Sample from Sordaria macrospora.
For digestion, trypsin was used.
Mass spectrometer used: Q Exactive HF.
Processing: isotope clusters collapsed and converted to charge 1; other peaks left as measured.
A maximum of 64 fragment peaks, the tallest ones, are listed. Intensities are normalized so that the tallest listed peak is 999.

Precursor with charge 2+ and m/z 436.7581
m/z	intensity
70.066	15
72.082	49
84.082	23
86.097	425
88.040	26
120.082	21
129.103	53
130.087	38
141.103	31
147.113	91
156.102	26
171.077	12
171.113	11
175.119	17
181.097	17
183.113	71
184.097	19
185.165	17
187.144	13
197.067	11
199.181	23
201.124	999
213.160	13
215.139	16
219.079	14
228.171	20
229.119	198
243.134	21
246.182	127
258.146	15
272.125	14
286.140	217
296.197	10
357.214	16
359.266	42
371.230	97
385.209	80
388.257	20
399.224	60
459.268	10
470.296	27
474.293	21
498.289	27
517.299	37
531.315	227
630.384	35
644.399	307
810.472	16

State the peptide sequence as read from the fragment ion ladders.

Taking the precursor at m/z 436.7581 with its charge of 2+, we get a neutral mass of 871.502 Da.

y series read C-terminus first; origin at water plus a proton (19.018):
y1 147.113: +128.095 = K
y2 246.182: +99.069 = V
y3 359.266: +113.084 = L/I
y4 474.293: +115.027 = D
y5 531.315: +57.022 = G
y6 644.399: +113.084 = L/I
How far from the last y ion to MH+? 228.11 = a gap (could be D + L/I, or E + V, or M + P, in either order)

The b series is read from the N-terminus and starts from a proton (1.007):
b2 229.119: +228.112 = a gap (could be D + L/I, or E + V, or M + P, in either order)
b4 399.224: +170.105 = a gap (could be A + V, or G + L/I, in either order)

That gives {228.112}LGDLVK; these steps do not settle the rest. Each L may be isoleucine.

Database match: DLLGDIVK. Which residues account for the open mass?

228.112 Da is DL, whose residues add up to 228.111.
The peptide's calculated mass is 871.501 Da.

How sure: high, 99%
Ions assigned: y_1 = 147.11, y_2 = 246.18, y_3 = 359.27, y_4 = 474.29, y_5 = 531.32, y_6 = 644.40, b_2 = 229.12, b_4 = 399.22, y_1-H2O = 129.10, y_1-NH3 = 130.09, y_2-H2O = 228.17, a_1 = 88.04, a_2 = 201.12, a_4 = 371.23, internal-LG = 171.11, internal-IV-CO = 185.17, internal-IV = 213.16, internal-LGD = 286.14, internal-GDIV = 385.21, imm. V = 72.08, imm. K-NH3 = 84.08, imm. L/I = 86.10